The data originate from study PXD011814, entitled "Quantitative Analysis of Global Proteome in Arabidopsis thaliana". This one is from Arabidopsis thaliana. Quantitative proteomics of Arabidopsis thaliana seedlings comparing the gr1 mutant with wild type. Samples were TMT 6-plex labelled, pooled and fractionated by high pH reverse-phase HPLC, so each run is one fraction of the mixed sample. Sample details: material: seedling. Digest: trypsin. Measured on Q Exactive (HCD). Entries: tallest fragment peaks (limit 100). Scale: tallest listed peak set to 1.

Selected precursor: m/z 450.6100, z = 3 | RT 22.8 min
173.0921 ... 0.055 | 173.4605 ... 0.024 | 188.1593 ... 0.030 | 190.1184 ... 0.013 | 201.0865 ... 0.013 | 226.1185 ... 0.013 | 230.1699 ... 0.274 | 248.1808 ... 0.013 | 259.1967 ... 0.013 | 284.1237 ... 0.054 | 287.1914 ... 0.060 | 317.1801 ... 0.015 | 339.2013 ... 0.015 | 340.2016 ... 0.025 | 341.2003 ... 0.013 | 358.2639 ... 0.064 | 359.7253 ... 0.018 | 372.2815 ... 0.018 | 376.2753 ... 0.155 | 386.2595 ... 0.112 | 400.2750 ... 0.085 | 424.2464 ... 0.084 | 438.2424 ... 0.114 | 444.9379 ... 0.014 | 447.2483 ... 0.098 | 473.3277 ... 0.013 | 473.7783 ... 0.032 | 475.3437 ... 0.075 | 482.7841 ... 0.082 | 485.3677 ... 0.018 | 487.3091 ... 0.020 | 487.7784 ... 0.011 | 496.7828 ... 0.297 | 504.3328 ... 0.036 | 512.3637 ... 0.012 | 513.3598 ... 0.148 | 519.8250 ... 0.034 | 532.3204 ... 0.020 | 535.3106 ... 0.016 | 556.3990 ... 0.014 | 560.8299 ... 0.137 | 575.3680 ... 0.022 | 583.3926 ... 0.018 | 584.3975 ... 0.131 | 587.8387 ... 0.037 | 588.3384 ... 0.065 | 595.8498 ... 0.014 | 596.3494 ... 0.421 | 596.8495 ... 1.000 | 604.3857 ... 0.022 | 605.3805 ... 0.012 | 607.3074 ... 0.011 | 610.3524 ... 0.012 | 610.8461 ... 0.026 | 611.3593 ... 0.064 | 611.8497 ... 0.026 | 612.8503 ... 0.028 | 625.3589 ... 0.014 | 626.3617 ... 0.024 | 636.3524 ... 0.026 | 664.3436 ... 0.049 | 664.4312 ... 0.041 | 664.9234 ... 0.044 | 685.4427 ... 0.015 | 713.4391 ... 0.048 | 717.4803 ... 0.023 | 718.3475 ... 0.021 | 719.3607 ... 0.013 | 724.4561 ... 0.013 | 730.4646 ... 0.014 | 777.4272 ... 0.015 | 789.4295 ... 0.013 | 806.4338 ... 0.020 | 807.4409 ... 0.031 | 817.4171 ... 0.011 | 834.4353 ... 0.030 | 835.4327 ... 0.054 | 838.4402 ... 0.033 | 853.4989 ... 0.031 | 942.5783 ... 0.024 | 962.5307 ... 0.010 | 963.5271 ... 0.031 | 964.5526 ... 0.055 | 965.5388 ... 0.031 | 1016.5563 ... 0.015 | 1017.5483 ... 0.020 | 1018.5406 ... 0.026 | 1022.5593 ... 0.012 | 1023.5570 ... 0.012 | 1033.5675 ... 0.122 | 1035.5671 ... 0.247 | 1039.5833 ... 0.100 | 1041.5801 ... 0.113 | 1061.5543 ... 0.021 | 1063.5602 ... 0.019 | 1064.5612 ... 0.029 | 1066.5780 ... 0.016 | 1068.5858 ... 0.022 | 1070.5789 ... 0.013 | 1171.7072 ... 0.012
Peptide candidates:
1. [TMT6plex]-GVPQIEVK[TMT6plex] and a sodium ion in place of a proton (+21.982 Da), position not fixed by the fragments: 0.40
2. something else: 0.60
Neutral mass: 1348.808 Da
Fragment matches: 230.1699 [cleaved tag] | 259.1967 [a1] | 287.1914 [b1] | 358.2639 [a2] | 376.2753 [y1] | 386.2595 [b2] | 444.9379 [parent-NH3+++] | 473.7783 [y6-H2O++] | 475.3437 [y2] | 482.7841 [y6++] | 532.3204 [y7++] | 626.3617 [y3] | 724.4561 [b5] | 964.5526 [y6]